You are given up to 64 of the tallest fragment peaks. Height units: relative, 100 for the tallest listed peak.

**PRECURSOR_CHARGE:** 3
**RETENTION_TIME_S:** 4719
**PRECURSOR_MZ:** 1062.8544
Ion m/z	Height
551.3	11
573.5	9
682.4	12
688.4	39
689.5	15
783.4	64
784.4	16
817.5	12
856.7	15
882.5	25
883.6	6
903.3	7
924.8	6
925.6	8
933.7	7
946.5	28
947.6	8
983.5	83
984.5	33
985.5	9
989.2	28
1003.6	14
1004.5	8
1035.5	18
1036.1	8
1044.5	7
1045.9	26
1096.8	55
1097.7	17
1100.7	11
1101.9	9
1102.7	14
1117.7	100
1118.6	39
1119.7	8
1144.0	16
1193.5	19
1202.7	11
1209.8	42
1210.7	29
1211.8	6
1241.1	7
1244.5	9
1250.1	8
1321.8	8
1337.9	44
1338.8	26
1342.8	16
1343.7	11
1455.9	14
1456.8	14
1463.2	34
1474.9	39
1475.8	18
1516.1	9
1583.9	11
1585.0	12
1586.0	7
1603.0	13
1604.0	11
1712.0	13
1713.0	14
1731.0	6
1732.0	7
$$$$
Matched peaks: 551.3 [y5] | 682.4 [y6] | 783.4 [y7] | 882.5 [y8] | 983.5 [y9] | 1096.8 [y10] | 1209.8 [y11] | 1337.9 [y12] | 1474.9 [y13] | 1603.0 [y14] | 1731.0 [y15] | 1035.5 [y18++] | 1250.1 [y22++] | 573.5 [b3] | 688.4 [b4] | 817.5 [b5] | 946.5 [b6] | 1003.6 [b7] | 1117.7 [b8] | 1456.8 [b11] | 1585.0 [b12] | 925.6 [b14++] | 1045.9 [b16++] | 1102.7 [b17++] | 1202.7 [b19++] | 1463.2 [b24++] | 1241.1 [y22-H2O++] | 1244.5 [b20-H2O++] | 689.5 [b4 isotope] | 784.4 [y7 isotope] | 883.6 [y8 isotope] | 947.6 [b6 isotope] | 984.5 [y9 isotope] | 1004.5 [b7 isotope] | 1097.7 [y10 isotope] | 1118.6 [b8 isotope] | 1210.7 [y11 isotope] | 1338.8 [y12 isotope] | 1475.8 [y13 isotope] | 1586.0 [b12 isotope] | 1604.0 [y14 isotope] | 1732.0 [y15 isotope]
Rank 1: [TMT6plex]-LTEDEEGNPQ[Deamidated]LQQHQLITVTMSSDSR (confidence 0.25) / [TMT6plex]-LTEDEEGNPQLQ[Deamidated]QHQLITVTMSSDSR (confidence 0.20) / [TMT6plex]-LTEDEEGNPQLQQHQ[Deamidated]LITVTMSSDSR (confidence 0.20) / [TMT6plex]-LTEDEEGN[Deamidated]PQLQQHQLITVTMSSDSR (confidence 0.15)
Localization is not certain.
Measured neutral mass: 3185.541 Da

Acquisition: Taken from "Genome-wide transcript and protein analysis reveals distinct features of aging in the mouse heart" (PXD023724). The origin of the sample is Mus musculus. The sample: strain: Diversity Outbred; material: heart; mixed in run: 10 mice of ages 6, 12 and 18 months, both sexes. The protein sample was treated with trypsin for digestion. These are CID spectra acquired on Orbitrap Fusion. The fragment scans are low resolution (about ±0.5 m/z).